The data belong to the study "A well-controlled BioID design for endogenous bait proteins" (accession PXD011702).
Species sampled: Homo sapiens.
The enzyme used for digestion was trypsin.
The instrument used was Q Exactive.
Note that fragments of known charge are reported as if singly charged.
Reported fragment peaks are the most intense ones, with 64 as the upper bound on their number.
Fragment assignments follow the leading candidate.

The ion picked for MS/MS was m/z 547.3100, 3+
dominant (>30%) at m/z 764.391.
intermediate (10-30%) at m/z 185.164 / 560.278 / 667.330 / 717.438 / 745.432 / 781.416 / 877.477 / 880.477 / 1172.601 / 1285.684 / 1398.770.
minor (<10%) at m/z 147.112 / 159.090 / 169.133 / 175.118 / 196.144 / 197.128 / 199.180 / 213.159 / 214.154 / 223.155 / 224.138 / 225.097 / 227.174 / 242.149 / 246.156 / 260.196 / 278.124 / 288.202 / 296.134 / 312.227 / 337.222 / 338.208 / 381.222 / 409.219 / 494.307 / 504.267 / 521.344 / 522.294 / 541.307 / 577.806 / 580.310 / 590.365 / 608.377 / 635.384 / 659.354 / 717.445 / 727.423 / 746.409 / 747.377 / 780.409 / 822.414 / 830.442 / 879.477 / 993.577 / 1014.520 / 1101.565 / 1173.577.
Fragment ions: y1 (175.118), y2 (288.202), y4 (580.310), y5 (667.330), y6 (764.391), y7 (877.477), y9 (1101.565), y10 (1172.601), y11 (1285.684), y12 (1398.770), b2 (242.149), y10-H2O(2+) (577.806), b2-H2O (224.138), b3-H2O (337.222), b3-NH3 (338.208), b5-H2O (521.344), b6-H2O (608.377), b7-H2O (745.432), b7-NH3 (746.409), b10-NH3(2+) (522.294), a2 (214.154), parent-H2O(3+) (541.307), IL-CO internal (199.180), SH internal (225.097), IL internal (227.174), ASH-H2O internal (278.124), ASH internal (296.134), IASH internal (409.219)
Putative peptide: QILIASHLPSYELR (99%)
Formula: C75H122N20O21 | Theoretical neutral mass: 1638.9093 Da | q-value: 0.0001 | Species: Homo sapiens